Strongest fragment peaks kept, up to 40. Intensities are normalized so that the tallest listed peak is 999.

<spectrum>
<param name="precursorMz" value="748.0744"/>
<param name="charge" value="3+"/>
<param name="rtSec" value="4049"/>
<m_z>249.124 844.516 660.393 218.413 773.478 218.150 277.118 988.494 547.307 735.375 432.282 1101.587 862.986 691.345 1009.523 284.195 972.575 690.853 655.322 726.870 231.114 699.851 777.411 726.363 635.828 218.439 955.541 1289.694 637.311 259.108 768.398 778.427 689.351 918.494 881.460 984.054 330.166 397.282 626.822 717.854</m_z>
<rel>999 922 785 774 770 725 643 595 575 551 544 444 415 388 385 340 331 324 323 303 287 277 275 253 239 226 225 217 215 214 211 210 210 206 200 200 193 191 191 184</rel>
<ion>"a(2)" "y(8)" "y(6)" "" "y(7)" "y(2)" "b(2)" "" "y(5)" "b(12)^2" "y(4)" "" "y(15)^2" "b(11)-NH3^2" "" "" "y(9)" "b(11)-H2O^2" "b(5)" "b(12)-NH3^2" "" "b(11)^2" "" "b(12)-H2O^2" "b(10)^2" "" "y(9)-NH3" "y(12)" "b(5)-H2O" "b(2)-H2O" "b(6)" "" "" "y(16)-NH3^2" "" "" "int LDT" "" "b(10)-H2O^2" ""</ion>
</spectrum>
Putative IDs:
1. EFLQHIK(cam)TSEQALLDTIAK (confidence 85%)
Modifications: carbamidomethylation on K7 | Formula: C100H164N26O32 | Theoretical neutral mass: 2241.2005 Da | Precursor mass error: +0.4 ppm | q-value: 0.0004 | Protein: ATP synthase subunit alpha, mitochondrial (blw, P35381)

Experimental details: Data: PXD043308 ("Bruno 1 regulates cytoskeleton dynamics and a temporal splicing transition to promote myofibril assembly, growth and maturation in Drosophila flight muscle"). The sample analysed here came from Drosophila melanogaster. Conditions of this sample: material: flight muscle. Digestion protease: trypsin. MS/MS on Q Exactive HF, fragmentation by HCD.